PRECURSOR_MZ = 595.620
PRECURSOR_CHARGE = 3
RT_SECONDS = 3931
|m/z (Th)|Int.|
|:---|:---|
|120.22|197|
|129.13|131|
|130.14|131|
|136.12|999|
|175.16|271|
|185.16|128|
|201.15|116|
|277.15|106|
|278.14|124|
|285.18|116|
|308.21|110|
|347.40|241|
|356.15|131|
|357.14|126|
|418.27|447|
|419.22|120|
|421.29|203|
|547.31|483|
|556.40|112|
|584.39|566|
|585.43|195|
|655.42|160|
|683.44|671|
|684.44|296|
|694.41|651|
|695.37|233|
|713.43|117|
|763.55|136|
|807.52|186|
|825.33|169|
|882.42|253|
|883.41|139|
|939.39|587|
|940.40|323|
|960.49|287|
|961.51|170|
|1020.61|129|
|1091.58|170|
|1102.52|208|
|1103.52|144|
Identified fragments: y1 175.16, y4 418.27, y5 547.31, y6 694.41, y7 825.33, y8 882.42, y9 939.39, y10 1102.52, b3 308.21, b4 421.29, b5 584.39, b6 683.44, b9 960.49, b10 1091.58, a5 556.40, a6 655.42, imm F 120.22, imm Y 136.12, y4 iso1 419.22, b5 iso1 585.43, y6 iso1 695.37, y8 iso1 883.41, y9 iso1 940.40, b9 iso1 961.51, y10 iso1 1103.52
Peptide: HGLLYVYGGMFEAGDR, confident, 99%
Mods: none | Backbone bonds with an ion: 11 of 15 | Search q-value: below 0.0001 | Precursor neutral mass: 1783.838 Da | Order not fixed by the main ion series: H1-L3, A13-D15

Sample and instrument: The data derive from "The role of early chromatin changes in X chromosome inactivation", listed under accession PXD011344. Species: Mus musculus. Sample conditions: strain: TX1072 female embryonic stem cell line or derived clone; material: embryonic stem cell nuclear extract; extract: anti-FLAG immunoprecipitation, on-bead digest. Protease for the digest: trypsin. MS2 spectra: HCD, acquired on Orbitrap Fusion. Fragment m/z values are accurate only to about 0.5.